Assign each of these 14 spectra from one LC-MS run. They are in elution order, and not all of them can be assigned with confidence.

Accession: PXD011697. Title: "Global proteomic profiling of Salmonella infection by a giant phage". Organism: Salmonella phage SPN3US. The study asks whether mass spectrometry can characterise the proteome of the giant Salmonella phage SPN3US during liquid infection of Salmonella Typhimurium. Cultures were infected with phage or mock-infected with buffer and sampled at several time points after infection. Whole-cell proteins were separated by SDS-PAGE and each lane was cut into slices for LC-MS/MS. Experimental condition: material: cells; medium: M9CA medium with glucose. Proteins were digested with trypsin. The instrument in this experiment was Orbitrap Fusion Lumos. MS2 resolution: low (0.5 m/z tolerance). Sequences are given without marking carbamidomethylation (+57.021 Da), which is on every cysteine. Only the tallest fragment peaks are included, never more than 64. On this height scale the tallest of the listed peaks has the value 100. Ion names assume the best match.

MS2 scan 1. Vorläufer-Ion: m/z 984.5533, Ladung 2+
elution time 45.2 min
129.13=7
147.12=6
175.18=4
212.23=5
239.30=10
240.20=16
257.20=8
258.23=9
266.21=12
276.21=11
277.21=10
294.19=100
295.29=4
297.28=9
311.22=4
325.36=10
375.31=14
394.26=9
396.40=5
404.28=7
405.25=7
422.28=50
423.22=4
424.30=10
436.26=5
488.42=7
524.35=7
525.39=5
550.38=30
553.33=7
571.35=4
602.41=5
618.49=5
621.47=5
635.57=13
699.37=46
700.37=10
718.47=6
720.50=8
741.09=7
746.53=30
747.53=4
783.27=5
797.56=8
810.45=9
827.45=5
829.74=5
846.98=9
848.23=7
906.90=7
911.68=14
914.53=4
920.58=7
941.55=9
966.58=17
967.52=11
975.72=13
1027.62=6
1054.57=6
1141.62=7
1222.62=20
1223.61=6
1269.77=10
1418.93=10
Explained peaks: nothing assigned
Best candidate: no peptide assigned

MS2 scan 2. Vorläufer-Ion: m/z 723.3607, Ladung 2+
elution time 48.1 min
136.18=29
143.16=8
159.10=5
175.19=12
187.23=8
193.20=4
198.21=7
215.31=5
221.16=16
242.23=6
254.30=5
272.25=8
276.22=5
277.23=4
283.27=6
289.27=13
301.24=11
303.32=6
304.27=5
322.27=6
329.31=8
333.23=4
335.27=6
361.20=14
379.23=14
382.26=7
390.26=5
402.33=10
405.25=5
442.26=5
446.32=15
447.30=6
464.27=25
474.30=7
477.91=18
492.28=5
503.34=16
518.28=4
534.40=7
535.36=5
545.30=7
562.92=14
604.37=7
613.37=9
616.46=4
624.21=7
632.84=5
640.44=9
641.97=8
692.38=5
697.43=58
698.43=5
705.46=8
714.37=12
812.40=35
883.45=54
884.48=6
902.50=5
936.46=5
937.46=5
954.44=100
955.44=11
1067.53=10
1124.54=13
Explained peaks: 175.19 y_1+ | 193.20 a_2+ | 221.16 b_2+ | 272.25 y_2-NH3+ | 289.27 y_2+ | 322.27 b_3+ | 361.20 b_4-H2O+ | 379.23 b_4+ | 402.33 y_3+ | 442.26 y_8++ | 464.27 a_5+ | 474.30 b_5-H2O+ | 477.91 y_9++ | 492.28 b_5+ | 503.34 y_4+ | 534.40 y_10++ | 545.30 b_6-H2O+ | 562.92 y_11++ | 613.37 y_12++ | 616.46 b_7-H2O+ | 640.44 y_5+ | 641.97 y_13++ | 697.43 y_6+ | 698.43 y_6+ 13C | 714.37 prec-H2O++ | 812.40 y_7+ | 883.45 y_8+ | 884.48 y_8+ 13C | 936.46 y_9-H2O+ | 937.46 y_9-NH3+ | 954.44 y_9+ | 955.44 y_9+ 13C | 1067.53 y_10+ | 1124.54 y_11+
Best candidate: YGTGIAADGHTLNR, probability 99%
PTMs: none
Elemental formula: C61H96N20O21
Cleavage: one end was not made by the enzyme
Order taken from the database: none

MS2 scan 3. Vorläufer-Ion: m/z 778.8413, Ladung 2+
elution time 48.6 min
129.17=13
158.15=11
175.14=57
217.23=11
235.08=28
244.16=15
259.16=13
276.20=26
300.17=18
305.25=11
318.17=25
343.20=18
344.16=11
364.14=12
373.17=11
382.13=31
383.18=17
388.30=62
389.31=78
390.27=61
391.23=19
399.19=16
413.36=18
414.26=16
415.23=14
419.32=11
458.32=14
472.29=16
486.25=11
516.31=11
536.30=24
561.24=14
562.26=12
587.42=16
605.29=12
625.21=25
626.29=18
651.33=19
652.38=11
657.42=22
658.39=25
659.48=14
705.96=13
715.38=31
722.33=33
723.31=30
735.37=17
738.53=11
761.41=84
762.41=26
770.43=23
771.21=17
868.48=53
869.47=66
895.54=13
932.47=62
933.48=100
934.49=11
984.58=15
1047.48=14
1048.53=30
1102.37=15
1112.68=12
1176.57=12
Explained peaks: 158.15 y_1-NH3+ | 175.14 y_1+ | 259.16 y_2-NH3+ | 276.20 y_2+ | 364.14 b_3-H2O+ | 382.13 b_3+ | 389.31 y_3+ | 536.30 y_4+ | 625.21 b_5+ | 651.33 y_5+ | 652.38 y_5+ 13C | 722.33 y_6+ | 932.47 y_8+ | 1047.48 y_9+
Best candidate: MSM[Dioxidation]QDPIADM[Oxidation]LTR, probability 65% / M[Dioxidation]SMQDPIADM[Oxidation]LTR, probability 25%

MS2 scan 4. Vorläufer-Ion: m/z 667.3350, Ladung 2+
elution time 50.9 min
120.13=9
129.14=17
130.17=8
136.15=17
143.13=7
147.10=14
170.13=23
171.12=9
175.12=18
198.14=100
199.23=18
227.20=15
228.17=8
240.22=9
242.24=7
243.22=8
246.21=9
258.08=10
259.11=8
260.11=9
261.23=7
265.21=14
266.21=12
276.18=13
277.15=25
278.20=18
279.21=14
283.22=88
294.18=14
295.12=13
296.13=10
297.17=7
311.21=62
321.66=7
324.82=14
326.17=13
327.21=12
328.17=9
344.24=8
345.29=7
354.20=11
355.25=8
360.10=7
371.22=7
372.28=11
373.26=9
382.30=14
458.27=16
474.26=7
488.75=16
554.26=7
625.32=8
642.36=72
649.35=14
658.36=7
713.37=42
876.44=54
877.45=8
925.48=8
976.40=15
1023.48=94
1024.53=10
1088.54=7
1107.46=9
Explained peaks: 120.13 immonium F | 136.15 immonium Y | 170.13 a_2+ | 175.12 y_1+ | 198.14 b_2+ | 283.22 a_3+ | 294.18 b_3-NH3+ | 311.21 b_3+ | 321.66 y_6++ | 458.27 b_4+ | 474.26 y_4+ | 625.32 y_6-NH3+ | 642.36 y_6+ | 658.36 prec-H2O++ | 713.37 y_7+ | 876.44 y_8+ | 877.45 y_8+ 13C | 1023.48 y_9+ | 1024.53 y_9+ 13C
Best candidate: [Delta:H(2)C(2)]-NGIFYAPAANNR, probability 85%
PTMs: an acetaldehyde adduct on the N-terminus
Order taken from the database: N1-G2, P7-A8, A9-N11

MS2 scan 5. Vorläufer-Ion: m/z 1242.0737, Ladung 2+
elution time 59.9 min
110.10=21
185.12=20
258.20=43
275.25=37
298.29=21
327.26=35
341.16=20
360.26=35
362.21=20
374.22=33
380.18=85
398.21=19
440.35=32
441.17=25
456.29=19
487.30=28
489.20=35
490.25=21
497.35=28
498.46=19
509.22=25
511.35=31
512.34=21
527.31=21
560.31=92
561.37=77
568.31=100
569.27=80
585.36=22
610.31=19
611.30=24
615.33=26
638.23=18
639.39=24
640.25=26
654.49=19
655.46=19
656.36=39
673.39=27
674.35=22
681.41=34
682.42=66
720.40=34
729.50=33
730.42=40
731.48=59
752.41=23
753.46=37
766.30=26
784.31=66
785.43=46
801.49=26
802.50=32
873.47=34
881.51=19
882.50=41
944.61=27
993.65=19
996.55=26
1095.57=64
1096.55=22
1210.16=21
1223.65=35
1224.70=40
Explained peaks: 110.10 immonium H | 275.25 y_2+ | 362.21 b_3-H2O+ | 374.22 y_3+ | 380.18 b_3+ | 487.30 y_4+ | 509.22 b_4-H2O+ | 527.31 b_4+ | 615.33 y_6+ | 638.23 b_5-H2O+ | 656.36 b_5+ | 729.50 y_7+ | 766.30 b_6-H2O+ | 784.31 b_6+ | 801.49 y_14++ | 881.51 b_7+ | 993.65 y_9+
Best candidate: ELHM[Oxidation]EQPGDYCITYNGALVQK picked at isotope +1, probability 98%
PTMs: oxidation on M4
Elemental formula: C107H164N28O36S2
Order taken from the database: E1-H3, G8-I12, T13-Y14, G16-A17, Q20-K21

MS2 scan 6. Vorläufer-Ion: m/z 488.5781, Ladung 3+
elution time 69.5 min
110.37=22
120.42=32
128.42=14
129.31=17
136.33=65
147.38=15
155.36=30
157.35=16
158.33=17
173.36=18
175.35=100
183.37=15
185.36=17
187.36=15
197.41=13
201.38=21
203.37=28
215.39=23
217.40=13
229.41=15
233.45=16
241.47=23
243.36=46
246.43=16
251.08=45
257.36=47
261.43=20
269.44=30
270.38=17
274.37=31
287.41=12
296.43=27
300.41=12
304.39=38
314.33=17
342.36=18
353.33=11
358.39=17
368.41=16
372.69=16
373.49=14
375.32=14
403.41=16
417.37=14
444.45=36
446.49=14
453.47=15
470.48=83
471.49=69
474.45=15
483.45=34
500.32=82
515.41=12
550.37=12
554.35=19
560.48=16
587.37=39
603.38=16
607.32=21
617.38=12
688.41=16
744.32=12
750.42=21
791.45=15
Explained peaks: 136.33 immonium Y | 175.35 y_1+ | 251.08 y_4++ | 269.44 b_2+ | 304.39 y_2+ | 368.41 b_3+ | 403.41 y_3+ | 500.32 y_4+ | 554.35 b_5+ | 587.37 y_5+ | 750.42 y_6+
Best candidate: [Acetyl]-LLVDACYSPVER, probability 85%
PTMs: acetylation on the N-terminus
Elemental formula: C64H102N16O21S
Order taken from the database: L1-L2, D4-A5

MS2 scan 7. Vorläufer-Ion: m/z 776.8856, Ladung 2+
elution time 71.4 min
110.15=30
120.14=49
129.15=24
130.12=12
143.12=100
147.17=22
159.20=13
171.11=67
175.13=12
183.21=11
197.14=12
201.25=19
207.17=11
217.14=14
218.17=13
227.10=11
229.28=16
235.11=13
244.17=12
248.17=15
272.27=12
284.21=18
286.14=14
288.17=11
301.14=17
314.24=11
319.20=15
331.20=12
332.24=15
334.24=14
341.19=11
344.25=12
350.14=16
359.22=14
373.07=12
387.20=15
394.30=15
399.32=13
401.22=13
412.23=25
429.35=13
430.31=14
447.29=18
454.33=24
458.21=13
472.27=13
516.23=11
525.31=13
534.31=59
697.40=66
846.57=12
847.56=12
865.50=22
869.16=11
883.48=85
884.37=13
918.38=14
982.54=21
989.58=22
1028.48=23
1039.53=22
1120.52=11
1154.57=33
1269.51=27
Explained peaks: 175.13 y_1+ | 197.14 b_2+ | 284.21 b_3+ | 387.20 y_3-NH3+ | 394.30 b_4-H2O+ | 412.23 b_4+ | 525.31 b_5+ | 865.50 y_8+ | 1028.48 y_9+ | 1269.51 y_11+
Best candidate: [Delta:H(2)C(2)]-LGSQIYAMAGMQTR, probability 40%

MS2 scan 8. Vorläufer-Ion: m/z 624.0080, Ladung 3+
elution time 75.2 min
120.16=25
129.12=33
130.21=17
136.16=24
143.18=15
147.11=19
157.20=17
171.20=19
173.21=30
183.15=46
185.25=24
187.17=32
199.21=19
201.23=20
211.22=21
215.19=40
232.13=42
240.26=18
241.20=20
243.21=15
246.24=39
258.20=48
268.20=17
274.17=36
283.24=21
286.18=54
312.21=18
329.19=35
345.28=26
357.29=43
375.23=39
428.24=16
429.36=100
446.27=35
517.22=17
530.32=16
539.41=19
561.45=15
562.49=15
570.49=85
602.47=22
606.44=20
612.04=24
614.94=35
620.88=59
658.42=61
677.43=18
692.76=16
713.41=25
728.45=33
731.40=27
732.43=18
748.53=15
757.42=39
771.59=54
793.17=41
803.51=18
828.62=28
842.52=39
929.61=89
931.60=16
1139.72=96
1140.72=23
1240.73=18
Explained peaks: 129.12 y_1-H2O+ | 147.11 y_1+ | 173.21 b_2+ | 215.19 y_4++ | 258.20 a_3+ | 268.20 b_3-H2O+ | 286.18 b_3+ | 357.29 b_4+ | 429.36 y_4+ | 517.22 b_5+ | 539.41 y_5-H2O+ | 570.49 y_11++ | 612.04 y_12-H2O++ | 620.88 y_12++ | 658.42 y_6+ | 677.43 y_13++ | 713.41 b_7-H2O+ | 731.40 b_7+ | 748.53 y_14-H2O++ | 757.42 y_14++ | 771.59 y_7+ | 793.17 y_15++ | 842.52 y_8+ | 929.61 y_9+ | 1139.72 y_11+ | 1140.72 y_11+ 13C | 1240.73 y_12+
Best candidate: N[Deamidated]GLACITPISALTQPGKK, probability 95%
PTMs: deamidation on N1
Elemental formula: C81H140N22O26S
Order taken from the database: N1-G2, P8-I9, T13-Q14, P15-K17

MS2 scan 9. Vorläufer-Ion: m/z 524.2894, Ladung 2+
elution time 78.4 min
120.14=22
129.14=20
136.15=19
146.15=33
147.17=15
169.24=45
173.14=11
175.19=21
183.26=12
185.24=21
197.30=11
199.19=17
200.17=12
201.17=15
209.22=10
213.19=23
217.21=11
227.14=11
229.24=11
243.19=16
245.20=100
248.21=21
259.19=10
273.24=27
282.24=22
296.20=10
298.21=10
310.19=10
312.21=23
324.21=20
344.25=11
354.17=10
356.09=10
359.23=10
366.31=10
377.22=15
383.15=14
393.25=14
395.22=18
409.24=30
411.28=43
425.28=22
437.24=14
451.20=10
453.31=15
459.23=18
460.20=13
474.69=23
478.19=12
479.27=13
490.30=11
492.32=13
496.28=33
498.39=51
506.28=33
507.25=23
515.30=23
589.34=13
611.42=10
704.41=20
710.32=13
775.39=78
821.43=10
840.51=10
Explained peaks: 120.14 immonium F | 129.14 y_1-H2O+ | 245.20 a_2+ | 248.21 y_2+ | 273.24 b_2+ | 344.25 b_3+ | 359.23 y_3-H2O+ | 377.22 y_3+ | 459.23 b_4+ | 490.30 y_4+ | 515.30 prec-H2O++ | 589.34 y_5+ | 704.41 y_6+ | 775.39 y_7+
Best candidate: [Delta:H(2)C(2)]-VFADVLETK, probability 80%

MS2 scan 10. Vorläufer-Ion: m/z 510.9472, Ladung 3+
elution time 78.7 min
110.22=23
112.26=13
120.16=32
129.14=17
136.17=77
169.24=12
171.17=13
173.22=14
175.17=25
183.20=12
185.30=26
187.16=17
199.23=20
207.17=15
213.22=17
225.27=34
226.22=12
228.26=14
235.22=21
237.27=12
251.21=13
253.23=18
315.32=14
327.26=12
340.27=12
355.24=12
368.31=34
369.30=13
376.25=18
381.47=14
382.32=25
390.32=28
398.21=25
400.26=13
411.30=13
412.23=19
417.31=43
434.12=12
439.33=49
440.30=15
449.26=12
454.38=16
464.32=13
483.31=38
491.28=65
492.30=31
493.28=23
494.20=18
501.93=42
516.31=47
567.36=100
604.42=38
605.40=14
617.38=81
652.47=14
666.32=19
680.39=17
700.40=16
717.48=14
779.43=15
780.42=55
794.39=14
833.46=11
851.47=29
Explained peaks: 136.17 immonium Y | 175.17 y_1+ | 225.27 a_2+ | 235.22 b_2-H2O+ | 253.23 b_2+ | 340.27 a_3+ | 368.31 b_3+ | 376.25 b_8++ | 400.26 y_3-NH3+ | 411.30 a_4+ | 417.31 y_3+ | 439.33 b_4+ | 440.30 b_4+ 13C | 516.31 y_4+ | 567.36 b_6+ | 617.38 y_5+ | 680.39 b_7+ | 780.42 y_6+ | 851.47 y_7+
Best candidate: [Delta:H(2)C(2)]-LLDAAGIAYTVNQR, probability 85%
PTMs: an acetaldehyde adduct on the N-terminus
Order taken from the database: L1-L2, A5-G6, N12-Q13

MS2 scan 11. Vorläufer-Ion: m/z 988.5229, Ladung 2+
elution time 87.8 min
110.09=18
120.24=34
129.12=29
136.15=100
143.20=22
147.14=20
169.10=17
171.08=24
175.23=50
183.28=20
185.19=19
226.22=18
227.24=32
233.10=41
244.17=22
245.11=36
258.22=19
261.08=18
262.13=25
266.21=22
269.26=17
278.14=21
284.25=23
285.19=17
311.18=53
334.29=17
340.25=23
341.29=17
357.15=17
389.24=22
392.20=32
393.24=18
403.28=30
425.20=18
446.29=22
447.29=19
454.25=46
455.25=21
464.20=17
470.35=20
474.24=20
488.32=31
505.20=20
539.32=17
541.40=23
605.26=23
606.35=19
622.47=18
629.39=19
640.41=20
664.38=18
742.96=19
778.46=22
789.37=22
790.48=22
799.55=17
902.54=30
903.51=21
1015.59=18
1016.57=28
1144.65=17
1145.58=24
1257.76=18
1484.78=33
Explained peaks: 136.15 immonium Y | 143.20 a_2+ | 171.08 b_2+ | 175.23 y_1+ | 334.29 b_3+ | 403.28 b_4-H2O+ | 464.20 a_5+ | 474.24 b_5-H2O+ | 629.39 y_5+ | 789.37 y_6+ | 902.54 y_7+ | 903.51 y_7+ 13C | 1015.59 y_8+ | 1144.65 y_9+ | 1257.76 y_10+
Best candidate: GLYSAPELELLCQQVVR picked at isotope +1, probability 99%
PTMs: only the fixed ones
Elemental formula: C87H143N23O27S
Order taken from the database: G1-L2, S4-E7, Q13-V16

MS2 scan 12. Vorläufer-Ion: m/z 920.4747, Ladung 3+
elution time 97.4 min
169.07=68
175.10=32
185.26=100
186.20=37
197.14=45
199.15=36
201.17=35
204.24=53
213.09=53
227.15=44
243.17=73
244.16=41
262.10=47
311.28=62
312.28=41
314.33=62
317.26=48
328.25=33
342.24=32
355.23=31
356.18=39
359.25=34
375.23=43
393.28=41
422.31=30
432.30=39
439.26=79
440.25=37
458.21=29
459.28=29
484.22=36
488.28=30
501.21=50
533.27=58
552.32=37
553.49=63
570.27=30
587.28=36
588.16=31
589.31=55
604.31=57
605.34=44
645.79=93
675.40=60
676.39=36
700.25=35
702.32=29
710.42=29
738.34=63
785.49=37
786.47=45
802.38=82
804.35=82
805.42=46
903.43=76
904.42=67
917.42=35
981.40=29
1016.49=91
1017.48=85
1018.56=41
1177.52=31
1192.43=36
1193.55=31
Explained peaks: 204.24 y_2+ | 213.09 b_2+ | 317.26 y_3+ | 432.30 y_4+ | 459.28 b_4-H2O+ | 533.27 y_5+ | 604.31 y_6+ | 675.40 y_7+ | 804.35 y_8+ | 805.42 y_8+ 13C | 903.43 y_9+ | 1016.49 y_10+ | 1192.43 b_11+ | 1193.55 b_11+ 13C
Best candidate: LVTYQTDAN[Deamidated]GQPVNQILVEAATDIGK, probability 65% / LVTYQTDANGQ[Deamidated]PVNQILVEAATDIGK, probability 5% / LVTYQTDANGQPVN[Deamidated]QILVEAATDIGK, probability 5%

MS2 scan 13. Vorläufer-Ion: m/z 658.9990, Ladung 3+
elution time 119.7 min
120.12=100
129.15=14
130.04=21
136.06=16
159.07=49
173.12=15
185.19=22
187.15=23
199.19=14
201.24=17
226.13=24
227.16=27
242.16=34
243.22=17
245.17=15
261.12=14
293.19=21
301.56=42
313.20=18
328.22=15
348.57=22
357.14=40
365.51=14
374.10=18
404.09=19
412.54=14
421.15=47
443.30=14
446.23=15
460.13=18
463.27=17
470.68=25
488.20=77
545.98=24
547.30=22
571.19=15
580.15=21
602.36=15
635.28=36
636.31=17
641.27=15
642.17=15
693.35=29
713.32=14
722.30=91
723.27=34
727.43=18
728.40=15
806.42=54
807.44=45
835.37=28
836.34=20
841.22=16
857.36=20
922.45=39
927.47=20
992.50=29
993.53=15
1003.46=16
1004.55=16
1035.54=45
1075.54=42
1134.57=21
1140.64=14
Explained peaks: 120.12 immonium F | 130.04 y_1-NH3+ | 227.16 b_2-H2O+ | 245.17 b_2+ | 313.20 y_3-H2O+ | 357.14 b_6++ or b_3-NH3+ | 374.10 b_3+ | 421.15 b_7++ | 446.23 y_4+ | 460.13 a_4+ | 470.68 b_8++ | 488.20 b_4+ | 547.30 y_5+ | 713.32 b_6+ | 807.44 y_7+ | 841.22 b_7+ | 922.45 y_8+ | 1035.54 y_9+ | 1134.57 y_10+
Best candidate: [Acetyl]-MAENPQQVLDFLTDLAK, probability 80%

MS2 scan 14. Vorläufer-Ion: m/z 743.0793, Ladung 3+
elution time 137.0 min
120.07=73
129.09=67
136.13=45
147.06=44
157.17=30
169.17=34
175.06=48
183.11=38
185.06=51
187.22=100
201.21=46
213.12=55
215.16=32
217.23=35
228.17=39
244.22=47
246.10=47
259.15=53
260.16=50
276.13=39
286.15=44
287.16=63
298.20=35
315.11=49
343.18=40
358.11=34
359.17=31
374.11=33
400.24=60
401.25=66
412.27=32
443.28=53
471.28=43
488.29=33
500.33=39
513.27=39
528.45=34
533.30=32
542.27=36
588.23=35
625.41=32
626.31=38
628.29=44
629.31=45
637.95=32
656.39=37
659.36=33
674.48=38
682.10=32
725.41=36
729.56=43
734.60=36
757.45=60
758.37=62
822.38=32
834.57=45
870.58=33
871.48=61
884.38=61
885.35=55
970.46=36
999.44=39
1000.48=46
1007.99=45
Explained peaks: 120.07 immonium F | 129.09 y_1-H2O+ | 147.06 y_1+ | 259.15 a_2+ | 260.16 y_2+ | 287.16 b_2+ | 400.24 b_3+ | 488.29 y_4+ | 513.27 b_4+ | 628.29 b_5+ | 674.48 y_6+ | 757.45 b_6+ | 870.58 b_16++ | 884.38 y_8+ | 999.44 y_9+
Best candidate: [Delta:H(2)C(2)]-FILLDEPFAGVDPISVIDIK, probability 90%
PTMs: an acetaldehyde adduct on the N-terminus
Order taken from the database: F1-I2, P7-V11, P13-I14, S15-V16, I17-D18